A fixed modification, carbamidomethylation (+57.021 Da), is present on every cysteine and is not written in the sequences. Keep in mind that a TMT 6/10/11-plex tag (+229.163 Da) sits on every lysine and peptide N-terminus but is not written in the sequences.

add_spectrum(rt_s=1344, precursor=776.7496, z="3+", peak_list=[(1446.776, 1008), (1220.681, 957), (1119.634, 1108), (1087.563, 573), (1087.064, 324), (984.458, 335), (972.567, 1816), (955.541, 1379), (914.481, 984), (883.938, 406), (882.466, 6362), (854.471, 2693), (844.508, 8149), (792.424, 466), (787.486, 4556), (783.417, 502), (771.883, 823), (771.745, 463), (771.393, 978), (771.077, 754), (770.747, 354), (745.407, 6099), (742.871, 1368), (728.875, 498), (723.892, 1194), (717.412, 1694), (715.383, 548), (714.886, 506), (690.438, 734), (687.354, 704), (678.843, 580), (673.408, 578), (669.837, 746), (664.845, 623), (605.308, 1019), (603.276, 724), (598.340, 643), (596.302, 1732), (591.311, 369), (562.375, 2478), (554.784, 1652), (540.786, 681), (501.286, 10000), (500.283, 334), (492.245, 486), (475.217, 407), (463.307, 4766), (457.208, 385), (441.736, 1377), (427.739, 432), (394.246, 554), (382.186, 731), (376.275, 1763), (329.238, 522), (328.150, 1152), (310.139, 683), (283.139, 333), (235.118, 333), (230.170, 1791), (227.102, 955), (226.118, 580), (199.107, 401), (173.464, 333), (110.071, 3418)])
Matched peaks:
imm H	110.071
int PE-CO	199.107
int PQ	226.118
int PE	227.102
whole tag	230.170
int HP	235.118
int QGP	283.139
int PET-H2O	310.139
int PET	328.150
b1	329.238
y1	376.275
int PFH	382.186
y5++	394.246
b6++	441.736
y2	463.307
int PETF	475.217
b3	501.286
b8++	554.784
y3	562.375
b9-H2O++	596.302
b4	598.340
int PETFQ	603.276
b9++	605.308
b10-H2O++	669.837
y4-NH3	673.408
b10++	678.843
y4	690.438
y11-H2O++	714.886
y11-NH3++	715.383
a5	717.412
y11++	723.892
b11++	742.871
b5	745.407
precursor-H2O+++	770.747
precursor-NH3+++	771.077
y12-H2O++	783.417
y5	787.486
y12++	792.424
y6	844.508
a6	854.471
b6	882.466
b14++	883.938
y14++	914.481
y7-NH3	955.541
y7	972.567
y8	1119.634
y9	1220.681
y11	1446.776
Plausible peptides:
1) VGDPFHPETFQGPQVSK (99%)
Modified residues: only the fixed ones; Matched intensity: 91%

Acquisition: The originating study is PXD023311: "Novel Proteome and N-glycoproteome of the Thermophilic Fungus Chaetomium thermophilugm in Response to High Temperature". The sample was prepared from Thermochaetoides thermophila. Sample conditions: strain: CGMCC 3.17990; material: mycelium; medium: CCM medium; time: 3 days growth; temperature: 30, 50 and 55 °C mixed in one TMT set; fraction: 5. The digestion used trypsin. MS/MS on Q Exactive Plus, fragmentation by HCD.